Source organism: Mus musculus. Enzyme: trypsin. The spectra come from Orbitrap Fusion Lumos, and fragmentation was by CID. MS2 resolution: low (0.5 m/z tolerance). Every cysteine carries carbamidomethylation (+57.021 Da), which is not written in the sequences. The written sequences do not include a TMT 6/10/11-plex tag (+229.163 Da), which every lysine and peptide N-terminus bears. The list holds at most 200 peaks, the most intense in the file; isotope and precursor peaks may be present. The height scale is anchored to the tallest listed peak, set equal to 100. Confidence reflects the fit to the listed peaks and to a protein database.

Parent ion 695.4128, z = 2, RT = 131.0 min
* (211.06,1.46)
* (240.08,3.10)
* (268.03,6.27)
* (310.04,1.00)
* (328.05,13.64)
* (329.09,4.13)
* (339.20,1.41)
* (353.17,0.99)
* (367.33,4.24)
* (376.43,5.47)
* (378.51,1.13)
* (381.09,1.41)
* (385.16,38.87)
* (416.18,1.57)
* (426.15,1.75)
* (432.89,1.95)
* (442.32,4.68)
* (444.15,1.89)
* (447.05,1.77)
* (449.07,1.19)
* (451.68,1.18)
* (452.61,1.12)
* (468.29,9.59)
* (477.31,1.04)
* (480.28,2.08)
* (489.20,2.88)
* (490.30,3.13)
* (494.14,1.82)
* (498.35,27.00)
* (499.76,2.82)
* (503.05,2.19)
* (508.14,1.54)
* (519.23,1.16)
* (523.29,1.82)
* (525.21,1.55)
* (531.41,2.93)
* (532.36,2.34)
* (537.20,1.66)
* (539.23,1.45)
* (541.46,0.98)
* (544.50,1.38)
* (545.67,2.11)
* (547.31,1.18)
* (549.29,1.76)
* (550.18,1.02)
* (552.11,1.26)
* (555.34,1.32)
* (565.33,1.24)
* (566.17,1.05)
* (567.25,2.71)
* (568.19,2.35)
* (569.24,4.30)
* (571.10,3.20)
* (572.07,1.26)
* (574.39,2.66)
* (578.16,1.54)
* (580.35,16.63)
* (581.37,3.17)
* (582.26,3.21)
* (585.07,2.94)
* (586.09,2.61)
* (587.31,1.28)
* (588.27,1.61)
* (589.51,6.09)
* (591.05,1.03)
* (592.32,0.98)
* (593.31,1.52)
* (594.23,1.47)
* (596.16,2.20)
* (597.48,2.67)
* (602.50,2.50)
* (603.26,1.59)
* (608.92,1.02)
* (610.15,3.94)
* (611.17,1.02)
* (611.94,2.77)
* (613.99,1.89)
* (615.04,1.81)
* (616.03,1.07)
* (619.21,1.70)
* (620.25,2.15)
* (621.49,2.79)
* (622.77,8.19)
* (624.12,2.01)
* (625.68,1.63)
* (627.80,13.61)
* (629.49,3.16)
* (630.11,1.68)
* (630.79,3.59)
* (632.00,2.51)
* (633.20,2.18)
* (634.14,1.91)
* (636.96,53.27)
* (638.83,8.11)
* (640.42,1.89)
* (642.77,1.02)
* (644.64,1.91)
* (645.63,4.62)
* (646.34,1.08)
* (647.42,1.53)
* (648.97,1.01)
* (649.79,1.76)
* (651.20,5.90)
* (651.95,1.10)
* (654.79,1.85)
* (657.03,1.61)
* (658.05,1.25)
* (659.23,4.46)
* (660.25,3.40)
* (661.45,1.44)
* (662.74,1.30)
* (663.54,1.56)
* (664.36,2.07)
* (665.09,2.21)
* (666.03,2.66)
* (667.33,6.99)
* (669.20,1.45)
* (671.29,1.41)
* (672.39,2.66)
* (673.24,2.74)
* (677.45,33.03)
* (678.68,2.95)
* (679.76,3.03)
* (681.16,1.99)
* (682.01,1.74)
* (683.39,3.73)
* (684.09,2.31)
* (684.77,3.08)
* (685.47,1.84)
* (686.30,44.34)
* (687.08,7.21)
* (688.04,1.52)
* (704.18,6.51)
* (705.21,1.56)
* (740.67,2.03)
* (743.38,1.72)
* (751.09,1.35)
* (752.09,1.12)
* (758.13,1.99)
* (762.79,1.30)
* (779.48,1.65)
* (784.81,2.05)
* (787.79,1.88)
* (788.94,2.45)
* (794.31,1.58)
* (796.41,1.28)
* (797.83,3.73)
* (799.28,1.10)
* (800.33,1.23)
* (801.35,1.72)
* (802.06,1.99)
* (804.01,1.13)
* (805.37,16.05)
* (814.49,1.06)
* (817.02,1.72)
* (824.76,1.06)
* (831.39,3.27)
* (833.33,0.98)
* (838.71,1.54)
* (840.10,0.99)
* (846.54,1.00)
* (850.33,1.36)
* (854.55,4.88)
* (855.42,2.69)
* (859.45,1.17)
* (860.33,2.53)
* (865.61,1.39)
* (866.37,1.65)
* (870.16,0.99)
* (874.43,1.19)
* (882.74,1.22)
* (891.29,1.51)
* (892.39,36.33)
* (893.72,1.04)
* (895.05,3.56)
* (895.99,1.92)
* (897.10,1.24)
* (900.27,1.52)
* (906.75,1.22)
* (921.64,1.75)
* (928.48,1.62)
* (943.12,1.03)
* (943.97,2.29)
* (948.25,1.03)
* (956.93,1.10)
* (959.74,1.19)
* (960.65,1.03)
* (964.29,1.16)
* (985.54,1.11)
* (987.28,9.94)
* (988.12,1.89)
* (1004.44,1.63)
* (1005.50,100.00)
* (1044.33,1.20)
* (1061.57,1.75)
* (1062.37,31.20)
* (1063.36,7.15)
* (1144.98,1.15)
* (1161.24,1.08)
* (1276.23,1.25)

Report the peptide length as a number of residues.
Its length is 11 residues.

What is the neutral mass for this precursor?
The value is 1388.811 Da, the product of (m/z − 1.00728) and 2.

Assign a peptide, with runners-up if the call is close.
- VLFDTSIGPLV 99%

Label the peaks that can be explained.
328.05 [y3+], 385.16 [y4+], 442.32 [b2+], 498.35 [y5+], 567.25 [y6-H2O+], 704.18 [b4+], 705.21 [b4+ isotope], 805.37 [b5+], 892.39 [b6+], 987.28 [b7-H2O+], 988.12 [b7-H2O+ isotope], 1005.50 [b7+], 1062.37 [b8+], 1063.36 [b8+ isotope]

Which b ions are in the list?
b2, b4, b5, b6, b7 and b8.

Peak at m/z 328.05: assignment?
m/z 328.05 is due to y3+, that is, the last 3 residues (PLV), charge 1+.

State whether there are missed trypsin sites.
There are none.

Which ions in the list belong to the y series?
y3, y4 and y5.